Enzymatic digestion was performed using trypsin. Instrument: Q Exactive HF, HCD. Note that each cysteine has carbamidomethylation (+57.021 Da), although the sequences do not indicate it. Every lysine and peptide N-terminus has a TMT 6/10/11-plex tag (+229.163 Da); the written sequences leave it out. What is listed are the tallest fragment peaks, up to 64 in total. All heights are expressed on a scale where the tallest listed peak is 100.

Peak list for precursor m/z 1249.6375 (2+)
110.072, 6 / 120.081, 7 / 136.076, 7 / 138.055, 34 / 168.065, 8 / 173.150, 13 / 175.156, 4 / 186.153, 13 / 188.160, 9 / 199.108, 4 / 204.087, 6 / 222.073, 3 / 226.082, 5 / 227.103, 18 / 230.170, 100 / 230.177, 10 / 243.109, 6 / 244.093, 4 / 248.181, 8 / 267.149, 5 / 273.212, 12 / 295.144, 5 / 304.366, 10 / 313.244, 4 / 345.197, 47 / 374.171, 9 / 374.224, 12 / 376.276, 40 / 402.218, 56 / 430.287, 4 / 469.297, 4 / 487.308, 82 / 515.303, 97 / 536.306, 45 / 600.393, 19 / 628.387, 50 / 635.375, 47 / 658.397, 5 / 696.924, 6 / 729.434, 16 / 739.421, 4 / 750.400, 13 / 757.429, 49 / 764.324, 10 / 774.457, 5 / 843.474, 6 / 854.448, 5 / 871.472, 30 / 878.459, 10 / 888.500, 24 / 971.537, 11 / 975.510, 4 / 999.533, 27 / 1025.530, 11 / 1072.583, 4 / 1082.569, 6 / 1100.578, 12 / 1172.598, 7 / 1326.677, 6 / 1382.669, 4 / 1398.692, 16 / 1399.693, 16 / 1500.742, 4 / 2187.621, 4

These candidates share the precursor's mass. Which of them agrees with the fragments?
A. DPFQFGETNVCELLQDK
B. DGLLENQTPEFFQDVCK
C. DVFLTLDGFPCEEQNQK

Choose B, DGLLENQTPEFFQDVCK. How many b and y ions does each candidate match? 2 for A, 17 for B and 2 for C.

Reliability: 99%
Peak annotations:
mz,ion
120.08,immonium F
199.11,int(TP)
226.08,int(EN-18)
227.10,int(PE)
230.17,intact tag
243.11,int(NQ)
244.09,int(EN)
267.15,int(FF-28)
295.14,int(FF)
345.20,b1
374.17,int(PEF)
374.22,a2
376.28,y1
402.22,b2
487.31,a3
515.30,b3
536.31,y2
600.39,a4
628.39,b4
635.38,y3
729.43,a5
739.42,b5-18
750.40,y4
757.43,b5
764.32,int(PEFFQD)
843.47,a6
854.45,b6-17
871.47,b6
878.46,y5
971.54,a7
999.53,b7
1025.53,y6
1072.58,a8
1082.57,b8-18
1100.58,b8
1172.60,y7
1326.68,b10
1398.69,y9
1399.69,y9 isotope